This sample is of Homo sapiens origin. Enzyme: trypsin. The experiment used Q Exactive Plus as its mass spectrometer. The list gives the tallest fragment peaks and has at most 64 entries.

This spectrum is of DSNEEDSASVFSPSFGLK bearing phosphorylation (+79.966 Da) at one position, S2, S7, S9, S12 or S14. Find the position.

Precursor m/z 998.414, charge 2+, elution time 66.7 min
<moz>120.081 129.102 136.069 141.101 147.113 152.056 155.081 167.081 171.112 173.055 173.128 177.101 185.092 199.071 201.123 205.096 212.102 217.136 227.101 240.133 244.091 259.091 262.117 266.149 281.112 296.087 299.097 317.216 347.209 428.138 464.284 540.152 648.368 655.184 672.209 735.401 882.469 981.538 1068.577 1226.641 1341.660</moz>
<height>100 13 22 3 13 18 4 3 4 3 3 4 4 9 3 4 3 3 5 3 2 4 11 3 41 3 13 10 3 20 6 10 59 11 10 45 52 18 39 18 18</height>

The ions y(12) at 1226.641 and y(13) at 1341.660 fit S2 and not S7. The ions y(10) at 1068.577, y(12) at 1226.641 and y(13) at 1341.660 fit S2 and not S9. Supporting ion data: y(7) at 735.401, y(8) at 882.469 and y(10) at 1068.577. Fit: S2, not S12. The modification sits at S2, so the peptide is DS[Phospho]NEEDSASVFSPSFGLK.

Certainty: high
Ions assigned:
| m/z | ion |
|---|---|
| 120.081 | imm F |
| 648.368 | y(6) |
| 882.469 | y(8) |
| 735.401 | y(7) |
| 1068.577 | y(10) |
| 428.138 | b(4)-H3PO4 |
| 1341.660 | y(13) |
| 1226.641 | y(12) |
| 981.538 | y(9) |
| 129.102 | y(1)-H2O |
| 299.097 | b(3)-H3PO4 |
| 147.113 | y(1) |
| 317.216 | y(3) |
| 672.209 | b(6)-H3PO4 |
| 464.284 | y(4) |
| 185.092 | internal SP |
| 171.112 | internal GL |
| 205.096 | internal FG |
| 259.091 | internal EE |
| 177.101 | internal FG-CO |
| 167.081 | internal SP-H2O |
| 244.091 | internal NE |